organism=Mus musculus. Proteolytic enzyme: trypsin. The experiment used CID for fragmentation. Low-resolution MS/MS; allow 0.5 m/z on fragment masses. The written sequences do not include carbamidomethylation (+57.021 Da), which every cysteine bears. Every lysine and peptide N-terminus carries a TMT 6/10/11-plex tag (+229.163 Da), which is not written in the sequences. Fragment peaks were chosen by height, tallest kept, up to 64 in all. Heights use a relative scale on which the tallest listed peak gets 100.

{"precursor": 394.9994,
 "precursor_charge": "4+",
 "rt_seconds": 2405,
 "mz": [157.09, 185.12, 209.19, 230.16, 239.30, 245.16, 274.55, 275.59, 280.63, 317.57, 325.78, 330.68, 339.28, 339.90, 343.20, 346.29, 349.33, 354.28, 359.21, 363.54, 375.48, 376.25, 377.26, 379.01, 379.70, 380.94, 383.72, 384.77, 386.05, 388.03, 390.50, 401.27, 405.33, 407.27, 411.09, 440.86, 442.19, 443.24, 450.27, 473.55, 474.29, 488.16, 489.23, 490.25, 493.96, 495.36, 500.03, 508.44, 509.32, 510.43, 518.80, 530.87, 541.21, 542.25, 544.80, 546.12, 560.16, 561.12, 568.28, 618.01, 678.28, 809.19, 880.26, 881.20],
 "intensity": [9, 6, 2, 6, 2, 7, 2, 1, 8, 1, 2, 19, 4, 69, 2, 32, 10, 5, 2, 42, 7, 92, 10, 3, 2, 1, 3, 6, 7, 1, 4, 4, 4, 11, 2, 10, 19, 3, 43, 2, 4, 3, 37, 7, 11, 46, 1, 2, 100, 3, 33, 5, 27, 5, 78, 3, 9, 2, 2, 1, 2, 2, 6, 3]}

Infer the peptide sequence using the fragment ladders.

The 4+ precursor at m/z 394.9994 corresponds to a neutral mass of 1575.968 Da.

y ladder (C-terminus first), start = water + proton (19.018):
y1 376.25: +357.23 = K(+229.16)
y2 489.23: +112.98 = L/I
y3 560.16: +70.93 = A
Delta (MH+ - last y): 1016.82 = a gap (residues unknown)

In the b series, reading runs from the N-terminus and begins at a proton (1.007):
b1 343.20: +342.19 = L/I with the terminal +229.16
b2 442.19: +98.99 = V
b3 541.21: +99.02 = V

Given the precursor mass, the b ion at 541.21 and the y ion at 560.16 break bonds that are 476.61 apart: a gap (residues unknown)

Combined: LVV<476.61>ALK. These steps give only the mass of each gap. Mass does not tell L from I, so L stands for either.

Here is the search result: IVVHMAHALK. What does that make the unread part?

Gap 476.61 -> HMAH (476.195)
The whole peptide comes to 1575.969 Da, against 1575.968 measured.

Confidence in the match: high, 99%
Ions assigned: 376.25 [y1], 489.23 [y2], 245.16 [y2++], 560.16 [y3], 280.63 [y3++], 349.33 [y4++], 384.77 [y5++], 450.27 [y6++], 518.80 [y7++], 346.29 [y7+++], 568.28 [y8++], 343.20 [b1], 442.19 [b2], 541.21 [b3], 405.33 [b5++], 440.86 [b6++], 509.32 [b7++], 544.80 [b8++], 363.54 [b8+++], 359.21 [y1-NH3], 330.68 [b4-H2O++], 339.90 [b4++ or b7+++], 377.26 [y1 isotope], 443.24 [b2 isotope], 490.25 [y2 isotope], 561.12 [y3 isotope]